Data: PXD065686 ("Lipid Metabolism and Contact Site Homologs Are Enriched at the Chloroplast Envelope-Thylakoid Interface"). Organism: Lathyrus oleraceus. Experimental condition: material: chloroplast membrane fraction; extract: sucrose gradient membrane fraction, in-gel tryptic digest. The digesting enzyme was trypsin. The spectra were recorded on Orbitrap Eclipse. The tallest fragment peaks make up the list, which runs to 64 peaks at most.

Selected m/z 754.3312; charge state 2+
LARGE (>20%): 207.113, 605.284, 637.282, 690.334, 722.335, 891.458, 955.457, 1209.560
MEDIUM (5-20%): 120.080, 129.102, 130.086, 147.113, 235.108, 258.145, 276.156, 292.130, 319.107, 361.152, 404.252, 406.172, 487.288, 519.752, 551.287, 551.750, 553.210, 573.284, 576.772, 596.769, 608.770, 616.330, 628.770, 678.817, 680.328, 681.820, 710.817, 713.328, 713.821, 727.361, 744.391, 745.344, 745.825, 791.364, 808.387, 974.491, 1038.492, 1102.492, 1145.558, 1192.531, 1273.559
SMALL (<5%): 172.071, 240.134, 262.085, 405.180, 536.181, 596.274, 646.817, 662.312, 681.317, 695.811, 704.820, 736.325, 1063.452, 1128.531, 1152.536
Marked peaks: y1+ (147.113), y2+ (276.156), y3+ (404.252), y4+ (551.287), y5+ (680.328), y6+ (808.387), y7+ (955.457), y8+ (1102.492), y8++ (551.750), y9++ (608.770), y10+ (1273.559), y10++ (637.282), y11++ (710.817), b2+ (235.108), b3+ (292.130), b4+ (406.172), b5+ (553.210), y1-H2O+ (129.102), y1-NH3+ (130.086), y2-H2O+ (258.145), y4-CH4SO+ (487.288), y5-CH4SO+ (616.330), y5-H2O+ (662.312), y6-CH4SO+ (744.391), y6-NH3+ (791.364), y7-CH4SO+ (891.458), y8-CH4SO+ (1038.492), y8-CH4SO++ (519.752), y9-CH4SO+ (1152.536), y9-CH4SO++ (576.772), y10-CH4SO+ (1209.560), y10-CH4SO++ (605.284), y10-NH3++ (628.770), y11-CH4SO++ (678.817), b5-NH3+ (536.181), a2+ (207.113), parent-CH4SO++ (722.335), parent-NH3++ (745.825), internal GN (172.071), internal NM[Oxidation] (262.085), internal GNM[Oxidation] (319.107), internal FQE (405.180), Imm-F (120.080)
Possible peptides:
  SFGNM[Oxidation]FQEM[Oxidation]KEK [high]
Elemental formula: C64H98N16O22S2; Calculated mass: 1506.6483 Da; Bonds covered: 11 of 11; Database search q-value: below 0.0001; From protein: Uncharacterized protein (KIW84_052904, A0A9D4WRB0); Protein positions: 144-155; Protein's organism: Pisum sativum; Observed mass: 1506.648 Da